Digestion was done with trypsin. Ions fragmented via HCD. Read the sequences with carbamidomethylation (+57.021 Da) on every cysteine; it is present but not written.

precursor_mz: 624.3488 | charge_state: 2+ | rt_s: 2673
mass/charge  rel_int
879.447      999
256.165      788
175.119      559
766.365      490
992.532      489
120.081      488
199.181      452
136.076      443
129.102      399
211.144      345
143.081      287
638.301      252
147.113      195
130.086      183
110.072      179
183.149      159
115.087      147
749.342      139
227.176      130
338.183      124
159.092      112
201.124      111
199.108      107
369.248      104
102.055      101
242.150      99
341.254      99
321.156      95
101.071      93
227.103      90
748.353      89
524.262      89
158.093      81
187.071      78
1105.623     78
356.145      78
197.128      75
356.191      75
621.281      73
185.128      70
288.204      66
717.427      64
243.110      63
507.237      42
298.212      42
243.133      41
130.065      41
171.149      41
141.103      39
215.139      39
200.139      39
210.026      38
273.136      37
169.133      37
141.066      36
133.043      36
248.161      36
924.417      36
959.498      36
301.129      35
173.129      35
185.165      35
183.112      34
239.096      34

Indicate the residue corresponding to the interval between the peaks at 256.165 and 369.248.
The gap is 113.083, which matches leucine or isoleucine (L/I), residue mass 113.084.

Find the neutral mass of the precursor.
It comes to 1246.683 Da, via (m/z − 1.00728) × 2.

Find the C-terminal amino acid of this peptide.
Arginine, symbol R.

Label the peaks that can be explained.
175.119 = y1; 338.183 = y2; 524.262 = y3; 638.301 = y4; 766.365 = y5; 879.447 = y6; 992.532 = y7; 1105.623 = y8; 143.081 = b2; 256.165 = b3; 369.248 = b4; 158.093 = y1-NH3; 321.156 = y2-NH3; 507.237 = y3-NH3; 621.281 = y4-NH3; 749.342 = y5-NH3; 115.087 = a2; 341.254 = a4; 185.128 = internal AL; 199.181 = internal LI-CO; 227.176 = internal LI; 242.150 = internal IQ; 243.110 = internal QN; 273.136 = internal NW-CO; 298.212 = internal ALI; 301.129 = internal NW; 356.191 = internal IQN; 101.071 = immonium Q; 136.076 = immonium Y; 159.092 = immonium W

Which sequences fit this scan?
1. AALIIQNWYR 99%

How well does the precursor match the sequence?
Referenced to the computed m/z of 624.3484, the error is +0.6 ppm.